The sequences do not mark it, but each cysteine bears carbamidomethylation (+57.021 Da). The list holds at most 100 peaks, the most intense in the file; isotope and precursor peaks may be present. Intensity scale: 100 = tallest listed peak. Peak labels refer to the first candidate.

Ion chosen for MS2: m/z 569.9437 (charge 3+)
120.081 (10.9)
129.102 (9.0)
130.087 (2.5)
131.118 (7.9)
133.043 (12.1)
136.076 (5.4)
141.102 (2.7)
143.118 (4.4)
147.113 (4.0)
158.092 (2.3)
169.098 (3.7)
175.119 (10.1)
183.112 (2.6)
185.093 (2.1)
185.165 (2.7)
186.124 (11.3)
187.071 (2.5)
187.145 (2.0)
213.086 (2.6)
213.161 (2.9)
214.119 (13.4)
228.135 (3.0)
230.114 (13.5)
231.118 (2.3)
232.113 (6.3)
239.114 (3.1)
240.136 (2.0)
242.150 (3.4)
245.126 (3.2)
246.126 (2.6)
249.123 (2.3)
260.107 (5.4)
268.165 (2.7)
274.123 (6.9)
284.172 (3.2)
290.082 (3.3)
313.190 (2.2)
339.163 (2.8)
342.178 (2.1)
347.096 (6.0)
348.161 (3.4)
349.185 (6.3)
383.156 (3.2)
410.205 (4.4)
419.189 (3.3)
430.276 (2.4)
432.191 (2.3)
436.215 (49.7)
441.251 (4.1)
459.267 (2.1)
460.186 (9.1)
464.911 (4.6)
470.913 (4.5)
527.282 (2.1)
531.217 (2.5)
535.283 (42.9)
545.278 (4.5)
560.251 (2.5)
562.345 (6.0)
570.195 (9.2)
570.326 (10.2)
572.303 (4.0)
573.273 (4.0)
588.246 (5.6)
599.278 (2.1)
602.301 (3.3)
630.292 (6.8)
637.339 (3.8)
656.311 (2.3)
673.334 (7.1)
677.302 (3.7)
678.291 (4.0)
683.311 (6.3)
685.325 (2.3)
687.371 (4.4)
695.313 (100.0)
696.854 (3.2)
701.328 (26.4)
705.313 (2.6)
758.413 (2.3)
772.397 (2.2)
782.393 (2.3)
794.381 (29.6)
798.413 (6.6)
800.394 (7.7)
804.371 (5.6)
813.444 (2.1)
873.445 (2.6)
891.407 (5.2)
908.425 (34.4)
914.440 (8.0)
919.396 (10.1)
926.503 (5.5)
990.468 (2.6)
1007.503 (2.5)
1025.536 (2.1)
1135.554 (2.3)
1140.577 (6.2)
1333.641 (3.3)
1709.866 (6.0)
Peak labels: 133.043 is immonium C(cam), 158.092 is y(1)-NH3, 175.119 is y(1), 186.124 is int VN-CO, 187.071 is int EG, 214.119 is int VN, 228.135 is int GIG, 232.113 is int VC-CO, 242.150 is int IGA, 245.126 is y(2)-NH3, 246.126 is a(2), 260.107 is int VC, 274.123 is b(2), 290.082 is int CE, 313.190 is int VNV, 342.178 is int GAVN, 348.161 is y(6)^2+, 349.185 is y(3), 419.189 is y(4)-NH3, 432.191 is a(4), 436.215 is y(4), 460.186 is b(4), 535.283 is y(5), 545.278 is a(5), 573.273 is b(5), 602.301 is a(6), 630.292 is b(6), 673.334 is a(7), 677.302 is y(6)-H2O, 678.291 is y(6)-NH3, 683.311 is b(7)-H2O, 695.313 is y(6), 701.328 is b(7), 772.397 is a(8), 782.393 is b(8)-H2O, 794.381 is y(7), 800.394 is b(8), 891.407 is y(8)-NH3, 908.425 is y(8), 914.440 is b(9), 990.468 is y(9)-NH3, 1007.503 is y(9), 1135.554 is y(11)
First choice: LCEGIGAVNVCVSSSR (prob. 0.99)
PTMs: only the fixed ones
Calculated monoisotopic mass: 1706.8080 Da
Error: +0.7 ppm
Explained intensity: 66%
Bond coverage: 12 of 15
From protein: Keratin, type II cuticular Hb1 (KRT81, Q14533)
Protein positions: 417-432
Organism: Homo sapiens
Order not shown by the fragments: L1-C2, E3-G4

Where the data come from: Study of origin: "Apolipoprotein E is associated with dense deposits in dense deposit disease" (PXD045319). The sample is from Homo sapiens. Sample details: material: laser-microdissected glomeruli (FFPE kidney biopsy). Digestion of the proteins employed trypsin.